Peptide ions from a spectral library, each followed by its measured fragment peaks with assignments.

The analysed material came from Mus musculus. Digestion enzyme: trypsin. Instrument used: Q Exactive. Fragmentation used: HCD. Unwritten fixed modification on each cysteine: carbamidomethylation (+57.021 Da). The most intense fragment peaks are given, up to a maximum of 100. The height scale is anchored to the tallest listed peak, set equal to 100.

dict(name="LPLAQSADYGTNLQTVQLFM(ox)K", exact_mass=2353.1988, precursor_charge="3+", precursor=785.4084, x=[166.086, 169.096, 171.112, 173.092, 173.128, 175.118, 183.112, 183.148, 185.091, 185.128, 187.144, 189.086, 197.128, 199.071, 199.107, 199.180, 200.139, 201.123, 209.139, 211.143, 212.102, 215.138, 216.097, 217.081, 223.107, 225.122, 226.118, 227.102, 228.134, 230.113, 230.150, 241.081, 242.149, 243.133, 244.165, 255.108, 259.091, 282.180, 294.147, 295.110, 302.868, 302.889, 312.155, 324.227, 325.186, 326.170, 329.181, 339.166, 341.217, 377.217, 386.129, 395.264, 410.238, 414.200, 428.287, 440.213, 441.217, 490.300, 523.324, 536.279, 542.221, 554.301, 584.783, 591.271, 601.333, 607.297, 618.360, 664.346, 665.329, 672.842, 681.391, 682.356, 683.336, 685.902, 717.425, 720.315, 736.359, 778.392, 781.427, 782.841, 796.418, 818.476, 849.355, 849.441, 882.473, 925.474, 929.507, 946.540, 959.482, 962.435, 992.509, 993.507, 1010.530, 1016.506, 1068.551, 1099.539, 1117.557, 1123.614, 1231.591, 1344.674], intensity=[20, 18, 13, 17, 27, 42, 17, 42, 16, 14, 17, 15, 20, 14, 13, 20, 23, 28, 13, 50, 18, 23, 15, 22, 21, 13, 13, 13, 28, 15, 15, 17, 28, 20, 13, 14, 16, 31, 58, 15, 13, 22, 22, 16, 17, 14, 33, 19, 15, 30, 16, 17, 33, 13, 17, 19, 73, 20, 31, 19, 14, 65, 13, 13, 16, 21, 19, 20, 39, 22, 17, 39, 27, 19, 24, 18, 14, 18, 37, 17, 100, 56, 29, 14, 89, 12, 20, 31, 33, 14, 21, 38, 41, 26, 15, 25, 17, 16, 40, 13], annotation=["", "", "", "", "", "", "", "a(2)", "", "", "", "", "", "", "", "", "", "", "", "b(2)", "", "", "", "", "", "", "", "", "", "", "y(2)-CH4SO", "", "", "", "", "", "", "internal PLA", "y(2)", "", "", "", "", "b(3)", "", "", "internal TNL", "", "internal VQL", "y(3)-CH4SO", "", "b(4)", "internal PLAQ", "", "", "", "y(3)", "y(4)-CH4SO", "b(5)", "", "", "y(4)", "", "", "", "", "y(5)-CH4SO", "", "y(5)-NH3", "", "b(7)", "y(5)", "", "", "y(6)-CH4SO", "", "", "", "y(6)", "", "b(8)", "y(7)-CH4SO", "", "", "y(7)", "", "", "", "b(9)", "", "", "y(8)-NH3", "y(8)", "b(10)", "", "b(11)-H2O", "b(11)", "y(9)", "b(12)", "b(13)"])
Match confidence: secure